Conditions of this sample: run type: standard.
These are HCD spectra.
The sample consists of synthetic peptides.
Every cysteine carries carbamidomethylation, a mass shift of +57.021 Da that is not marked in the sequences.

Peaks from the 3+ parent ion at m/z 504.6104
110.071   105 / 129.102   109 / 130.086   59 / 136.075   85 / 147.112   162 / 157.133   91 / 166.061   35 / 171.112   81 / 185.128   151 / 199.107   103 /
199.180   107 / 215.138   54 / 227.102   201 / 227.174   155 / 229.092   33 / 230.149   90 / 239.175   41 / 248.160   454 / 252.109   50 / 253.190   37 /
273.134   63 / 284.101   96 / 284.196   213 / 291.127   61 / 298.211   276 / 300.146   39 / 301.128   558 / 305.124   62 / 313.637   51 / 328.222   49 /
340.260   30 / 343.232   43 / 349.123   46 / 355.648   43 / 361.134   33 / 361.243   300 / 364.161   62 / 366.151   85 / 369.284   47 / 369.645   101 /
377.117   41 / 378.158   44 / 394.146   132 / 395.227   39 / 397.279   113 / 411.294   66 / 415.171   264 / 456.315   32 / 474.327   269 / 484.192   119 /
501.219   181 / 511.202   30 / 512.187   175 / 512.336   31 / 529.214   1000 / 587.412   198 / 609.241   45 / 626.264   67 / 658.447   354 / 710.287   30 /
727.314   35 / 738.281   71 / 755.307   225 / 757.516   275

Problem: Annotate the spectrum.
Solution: y1 at 147.112, y2 at 248.160, y3 at 361.243, y4 at 474.327, y5 at 587.412, y6 at 658.447, y7 at 757.516, b2 at 301.128, b3 at 415.171, b4 at 529.214, b5 at 626.264, b5++ at 313.637, b6 at 755.307, b6++ at 378.158, y1-H2O at 129.102, y1-NH3 at 130.086, y2-H2O at 230.149, y3-H2O at 343.232, y4-H2O at 456.315, b4-H2O at 511.202, b4-NH3 at 512.187, b5-NH3 at 609.241, b5-NH3++ at 305.124, b6-NH3 at 738.281, b6-NH3++ at 369.645, a2 at 273.134, a4 at 501.219, a6 at 727.314, AL-CO internal at 157.133, VA internal at 171.112, AL internal at 185.128, PE-CO internal at 199.107, LL-CO internal at 199.180, LT internal at 215.138, PE internal at 227.102, LL internal at 227.174, NN internal at 229.092, HN internal at 252.109, VAL internal at 284.196, ALL internal at 298.211, LLT internal at 328.222, LLL internal at 340.260, HNN internal at 366.151, VALL internal at 397.279, ALLL internal at 411.294, immonium H at 110.071, immonium Y at 136.075

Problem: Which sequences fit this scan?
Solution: YHNNPEVALLLTK - very high